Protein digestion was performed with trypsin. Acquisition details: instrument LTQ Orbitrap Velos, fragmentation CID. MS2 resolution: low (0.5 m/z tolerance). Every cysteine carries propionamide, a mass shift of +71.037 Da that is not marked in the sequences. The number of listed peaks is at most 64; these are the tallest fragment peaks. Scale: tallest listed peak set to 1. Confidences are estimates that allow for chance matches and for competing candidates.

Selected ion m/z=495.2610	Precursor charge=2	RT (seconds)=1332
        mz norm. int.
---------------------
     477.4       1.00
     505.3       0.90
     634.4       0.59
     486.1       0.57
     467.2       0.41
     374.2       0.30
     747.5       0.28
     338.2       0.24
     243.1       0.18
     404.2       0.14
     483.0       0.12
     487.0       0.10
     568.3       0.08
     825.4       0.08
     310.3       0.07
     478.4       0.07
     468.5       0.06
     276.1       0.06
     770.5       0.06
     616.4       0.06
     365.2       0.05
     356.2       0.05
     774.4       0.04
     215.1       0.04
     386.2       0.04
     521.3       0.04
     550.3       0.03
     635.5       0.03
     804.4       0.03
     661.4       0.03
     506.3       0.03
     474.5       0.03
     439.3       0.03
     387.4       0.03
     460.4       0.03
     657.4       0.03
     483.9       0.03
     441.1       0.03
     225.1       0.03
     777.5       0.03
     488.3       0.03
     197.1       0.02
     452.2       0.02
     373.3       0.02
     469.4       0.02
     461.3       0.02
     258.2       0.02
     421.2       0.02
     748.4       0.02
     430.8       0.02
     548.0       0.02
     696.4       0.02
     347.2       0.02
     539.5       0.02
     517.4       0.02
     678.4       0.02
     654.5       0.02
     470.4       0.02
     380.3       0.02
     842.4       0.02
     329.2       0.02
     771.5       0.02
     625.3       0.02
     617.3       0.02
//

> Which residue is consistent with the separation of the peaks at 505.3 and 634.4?
Gap 129.1: glutamate (E), residue mass 129.0.

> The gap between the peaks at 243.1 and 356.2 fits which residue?
Taking the difference yields 113.1, in agreement with leucine or isoleucine (L/I), residue mass 113.1.

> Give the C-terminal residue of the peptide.
Lysine (K).

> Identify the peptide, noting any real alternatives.
ELLETQEK
Estimated probability: 0.99

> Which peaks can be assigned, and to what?
215.1 is a2 | 225.1 is b2-18 | 243.1 is b2 | 258.2 is y2-18 | 276.1 is y2 | 338.2 is b3-18 | 356.2 is b3 | 374.2 is y6^2+ | 386.2 is y3-18 | 404.2 is y3 | 430.8 is y7^2+ | 467.2 is b4-18 | 486.1 is precursor-18^2+ | 488.3 is y4-17 | 505.3 is y4 | 506.3 is y4 M+1 | 568.3 is b5-18 | 616.4 is y5-18 | 634.4 is y5 | 635.5 is y5 M+1 | 696.4 is b6-18 | 747.5 is y6 | 748.4 is y6 M+1 | 825.4 is b7-18

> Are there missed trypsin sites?
No, none.

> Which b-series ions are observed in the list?
b2 and b3.

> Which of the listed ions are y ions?
y2, y3, y4, y5, y6 and y7.